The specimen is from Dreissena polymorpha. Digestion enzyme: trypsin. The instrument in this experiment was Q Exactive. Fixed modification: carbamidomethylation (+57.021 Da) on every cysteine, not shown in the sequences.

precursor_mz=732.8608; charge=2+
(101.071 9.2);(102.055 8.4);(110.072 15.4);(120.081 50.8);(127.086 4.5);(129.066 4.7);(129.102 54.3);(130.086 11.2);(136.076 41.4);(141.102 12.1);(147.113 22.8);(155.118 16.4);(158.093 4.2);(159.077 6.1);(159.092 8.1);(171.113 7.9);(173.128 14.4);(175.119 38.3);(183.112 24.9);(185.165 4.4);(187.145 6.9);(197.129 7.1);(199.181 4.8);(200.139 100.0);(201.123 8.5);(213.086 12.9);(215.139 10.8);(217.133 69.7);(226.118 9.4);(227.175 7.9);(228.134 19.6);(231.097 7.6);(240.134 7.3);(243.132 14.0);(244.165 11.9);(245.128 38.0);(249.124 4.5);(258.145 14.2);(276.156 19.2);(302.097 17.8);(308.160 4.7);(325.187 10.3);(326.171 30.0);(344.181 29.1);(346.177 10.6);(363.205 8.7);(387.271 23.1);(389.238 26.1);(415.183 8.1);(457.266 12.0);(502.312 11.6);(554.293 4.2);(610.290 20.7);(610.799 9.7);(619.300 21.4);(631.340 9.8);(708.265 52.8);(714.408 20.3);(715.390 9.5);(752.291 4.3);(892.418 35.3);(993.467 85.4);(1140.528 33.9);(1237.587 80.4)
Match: NLPFTCTEDVIR - 99%
PTMs: only the fixed ones; Molecular formula: C63H101N17O21S; Monoisotopic mass: 1463.7079 Da; Matched intensity: 52%; Protein match: RRM domain-containing protein (DPMN_011217, A0A9D4N3M8); Position in protein: 818-829; Taxon: Dreissena polymorpha; Order not shown by the fragments: N1-L2, C6-T7, E8-D9, V10-I11
Peaks accounted for: 175.119 [y1], 387.271 [y3], 631.340 [y5], 892.418 [y7], 993.467 [y8], 1140.528 [y9], 1237.587 [y10], 619.300 [y10^2+], 228.134 [b2], 325.187 [b3], 158.093 [y1-17], 610.290 [y10-18^2+], 308.160 [b3-17], 200.139 [a2], 213.086 [int. TE-18], 217.133 [int. PF-28], 231.097 [int. TE], 245.128 [int. PF], 249.124 [int. FT], 346.177 [int. PFT], 102.055 [immonium E], 120.081 [immonium F]